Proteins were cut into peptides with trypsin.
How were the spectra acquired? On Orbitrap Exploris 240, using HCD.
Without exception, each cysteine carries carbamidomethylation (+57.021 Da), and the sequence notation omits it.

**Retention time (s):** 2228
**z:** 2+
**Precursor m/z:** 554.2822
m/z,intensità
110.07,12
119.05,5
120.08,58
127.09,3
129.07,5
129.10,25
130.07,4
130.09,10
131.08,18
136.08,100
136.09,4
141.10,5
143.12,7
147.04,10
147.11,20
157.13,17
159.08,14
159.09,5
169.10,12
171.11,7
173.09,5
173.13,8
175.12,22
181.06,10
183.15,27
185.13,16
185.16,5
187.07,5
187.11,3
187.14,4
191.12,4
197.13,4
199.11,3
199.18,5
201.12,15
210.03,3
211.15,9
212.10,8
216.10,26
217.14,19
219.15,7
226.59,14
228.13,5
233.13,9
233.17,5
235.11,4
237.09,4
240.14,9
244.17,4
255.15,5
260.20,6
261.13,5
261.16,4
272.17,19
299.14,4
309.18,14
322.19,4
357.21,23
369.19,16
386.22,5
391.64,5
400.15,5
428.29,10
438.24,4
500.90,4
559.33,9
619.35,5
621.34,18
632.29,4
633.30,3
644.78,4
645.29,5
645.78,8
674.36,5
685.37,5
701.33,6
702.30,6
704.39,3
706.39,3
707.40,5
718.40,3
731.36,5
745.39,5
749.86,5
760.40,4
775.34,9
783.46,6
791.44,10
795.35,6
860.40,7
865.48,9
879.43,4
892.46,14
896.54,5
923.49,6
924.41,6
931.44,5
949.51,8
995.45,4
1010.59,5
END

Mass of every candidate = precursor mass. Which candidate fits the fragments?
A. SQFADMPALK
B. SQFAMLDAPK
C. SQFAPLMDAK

Selected: A, SQFADMPALK.

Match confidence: 99%
Fragment assignments: 120.08 F immonium; 129.10 y1-H2O; 130.09 y1-NH3; 147.11 y1; 216.10 b2; 260.20 y2; 428.29 y4; 559.33 y5; 674.36 y6; 745.39 y7; 892.46 y8